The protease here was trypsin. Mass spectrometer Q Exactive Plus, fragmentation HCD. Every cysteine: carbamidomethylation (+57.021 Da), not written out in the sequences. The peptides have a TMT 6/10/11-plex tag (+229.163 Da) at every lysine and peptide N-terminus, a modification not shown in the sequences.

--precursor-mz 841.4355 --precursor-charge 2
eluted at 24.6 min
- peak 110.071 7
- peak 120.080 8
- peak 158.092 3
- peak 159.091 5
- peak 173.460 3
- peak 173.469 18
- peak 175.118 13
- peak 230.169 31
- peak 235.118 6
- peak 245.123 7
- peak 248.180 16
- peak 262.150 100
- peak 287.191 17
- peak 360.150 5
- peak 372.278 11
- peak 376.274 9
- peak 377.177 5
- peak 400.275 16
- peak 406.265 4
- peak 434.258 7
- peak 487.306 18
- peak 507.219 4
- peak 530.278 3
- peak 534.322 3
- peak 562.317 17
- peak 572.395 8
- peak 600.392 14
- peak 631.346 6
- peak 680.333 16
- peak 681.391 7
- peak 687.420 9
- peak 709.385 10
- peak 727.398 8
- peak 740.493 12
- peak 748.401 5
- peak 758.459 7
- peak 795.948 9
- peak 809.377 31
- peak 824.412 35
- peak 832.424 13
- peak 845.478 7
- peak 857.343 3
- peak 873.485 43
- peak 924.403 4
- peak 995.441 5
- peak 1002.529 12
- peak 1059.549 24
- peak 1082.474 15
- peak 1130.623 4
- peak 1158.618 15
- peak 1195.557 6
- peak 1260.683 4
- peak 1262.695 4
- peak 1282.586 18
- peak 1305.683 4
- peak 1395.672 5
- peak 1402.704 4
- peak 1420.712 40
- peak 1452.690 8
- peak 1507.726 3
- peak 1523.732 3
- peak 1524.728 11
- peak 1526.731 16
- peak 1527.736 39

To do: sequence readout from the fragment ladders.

The precursor, m/z 841.4355 with charge state 2+, has neutral mass 1680.856 Da.

y-ion ladder, read starting at the C-terminus, from H2O plus a proton (19.018):
y1 175.118: +156.100 = R
y2 262.150: +87.032 = S
y3 377.177: +115.027 = D
y 680.333: +303.156 = a gap that may be F + R, or M(+15.99) + R (this step gives no order)
y 809.377: +129.044 = E
y 924.403: +115.026 = D
y 995.441: +71.038 = A
y 1082.474: +87.033 = S
y 1195.557: +113.083 = L/I
y 1282.586: +87.029 = S
y 1395.672: +113.086 = L/I
Intact peptide (MH+) less the final y ion: 286.19 = G with the terminal +229.16

Stepping through the b ions from the N-terminus, beginning from a proton (1.007):
b1 287.191: +286.184 = G with the terminal +229.16
b2 400.275: +113.084 = L/I
b3 487.306: +87.031 = S
b4 600.392: +113.086 = L/I
b5 687.420: +87.028 = S
b6 758.459: +71.039 = A
b7 873.485: +115.026 = D
b8 1002.529: +129.044 = E
b9 1059.549: +57.020 = G
b10 1158.618: +99.069 = V
b11 1305.683: +147.065 = F
b12 1420.712: +115.029 = D
The whole peptide (MH+ - H2O) lies 243.14 above the last b ion, matching a gap that may be R + S (this step gives no order)

The peptide that matches is GISISADEGVFDSR, with a calculated mass of 1680.852 Da. Telling L from I takes more than these masses.

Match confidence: 99%
Fragment assignments: {"120.080": "Imm-F", "158.092": "y1-NH3", "175.118": "y1", "230.169": "tag ion", "245.123": "y2-NH3", "262.150": "y2", "287.191": "b1", "360.150": "y3-NH3", "372.278": "a2", "377.177": "y3", "400.275": "b2", "487.306": "b3", "507.219": "y4-NH3", "572.395": "a4", "600.392": "b4", "680.333": "y6", "687.420": "b5", "758.459": "b6", "809.377": "y7", "832.424": "precursor-H2O++", "873.485": "b7", "924.403": "y8", "995.441": "y9", "1002.529": "b8", "1059.549": "b9", "1082.474": "y10", "1130.623": "a10", "1158.618": "b10", "1195.557": "y11", "1282.586": "y12", "1305.683": "b11", "1395.672": "y13", "1402.704": "b12-H2O", "1420.712": "b12"}